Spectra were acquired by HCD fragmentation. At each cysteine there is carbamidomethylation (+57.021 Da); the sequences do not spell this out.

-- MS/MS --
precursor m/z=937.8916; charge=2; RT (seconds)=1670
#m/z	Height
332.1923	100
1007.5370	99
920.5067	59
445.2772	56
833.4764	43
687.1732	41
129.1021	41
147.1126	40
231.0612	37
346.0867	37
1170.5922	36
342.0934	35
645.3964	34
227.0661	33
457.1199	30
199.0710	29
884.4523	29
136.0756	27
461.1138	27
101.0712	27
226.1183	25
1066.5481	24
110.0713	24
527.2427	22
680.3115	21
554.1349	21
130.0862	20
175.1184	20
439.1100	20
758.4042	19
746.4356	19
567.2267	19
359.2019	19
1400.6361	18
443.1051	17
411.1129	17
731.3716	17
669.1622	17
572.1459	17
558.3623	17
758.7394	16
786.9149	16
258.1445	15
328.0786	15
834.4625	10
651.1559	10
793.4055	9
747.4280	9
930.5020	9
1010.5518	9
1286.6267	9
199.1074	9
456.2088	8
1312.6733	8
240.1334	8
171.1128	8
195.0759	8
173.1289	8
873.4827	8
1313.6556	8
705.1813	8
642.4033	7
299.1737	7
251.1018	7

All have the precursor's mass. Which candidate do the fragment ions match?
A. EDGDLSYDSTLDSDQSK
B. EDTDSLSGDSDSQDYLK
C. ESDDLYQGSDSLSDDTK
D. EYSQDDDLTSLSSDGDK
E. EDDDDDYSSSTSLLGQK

The peptide is EDDDDDYSSSTSLLGQK (E). Match counts for b and y ions: 1 for A, 1 for B, 1 for C, 1 for D and 12 for E.

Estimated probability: 99%
Identified fragments: y3 = 332.1923; y10 = 1007.5370; y9 = 920.5067; y4 = 445.2772; y8 = 833.4764; b6-H2O = 687.1732; y1-H2O = 129.1021; y1 = 147.1126; internal-DD = 231.0612; internal-DDD = 346.0867; y11 = 1170.5922; b3-H2O = 342.0934; y6 = 645.3964; b2-H2O = 227.0661; b4-H2O = 457.1199; imm(Y) = 136.0756; internal-DDDD = 461.1138; imm(Q) = 101.0712; y1-NH3 = 130.0862; y7 = 746.4356; y13 = 1400.6361; b5-H2O = 572.1459; y5 = 558.3623; y2-NH3 = 258.1445; internal-LG = 171.1128; b6 = 705.1813; internal-LGQ = 299.1737; internal-YS = 251.1018